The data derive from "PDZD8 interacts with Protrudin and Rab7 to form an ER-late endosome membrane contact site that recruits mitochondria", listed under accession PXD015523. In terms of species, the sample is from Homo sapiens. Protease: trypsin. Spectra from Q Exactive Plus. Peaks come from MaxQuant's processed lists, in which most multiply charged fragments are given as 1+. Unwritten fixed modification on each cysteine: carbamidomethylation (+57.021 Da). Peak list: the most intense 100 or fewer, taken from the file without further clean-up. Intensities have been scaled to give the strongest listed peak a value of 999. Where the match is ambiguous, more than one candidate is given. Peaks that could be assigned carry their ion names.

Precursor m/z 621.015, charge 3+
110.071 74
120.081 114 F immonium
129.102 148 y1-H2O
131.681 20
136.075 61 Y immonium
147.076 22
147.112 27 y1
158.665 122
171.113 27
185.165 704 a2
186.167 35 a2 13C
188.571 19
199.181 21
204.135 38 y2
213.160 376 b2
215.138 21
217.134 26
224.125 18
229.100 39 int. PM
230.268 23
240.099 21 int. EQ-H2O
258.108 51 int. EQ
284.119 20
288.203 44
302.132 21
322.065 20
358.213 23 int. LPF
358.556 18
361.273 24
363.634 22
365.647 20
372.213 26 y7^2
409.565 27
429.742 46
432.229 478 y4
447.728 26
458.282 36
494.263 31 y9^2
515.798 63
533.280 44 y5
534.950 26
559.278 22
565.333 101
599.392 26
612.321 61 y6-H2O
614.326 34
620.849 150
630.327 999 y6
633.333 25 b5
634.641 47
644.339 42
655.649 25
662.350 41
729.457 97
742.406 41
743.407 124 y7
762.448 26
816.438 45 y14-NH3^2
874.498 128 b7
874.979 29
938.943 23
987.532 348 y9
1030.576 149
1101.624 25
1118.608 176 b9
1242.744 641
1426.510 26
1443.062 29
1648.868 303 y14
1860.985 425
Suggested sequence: LVEQYKLPFLPTPMGK
Probability: 99%
Modified residues: none
Formula: C89H141N19O22S
Intensity explained: 61%
Source protein: 2-hydroxyacyl-CoA lyase 1 (HACL1, Q9UJ83)
Location: 236-251
Neutral mass: 1860.023 Da
Order taken from the database: L1-V2, E3-Y5, K6-L7, P8-F9, P13-M14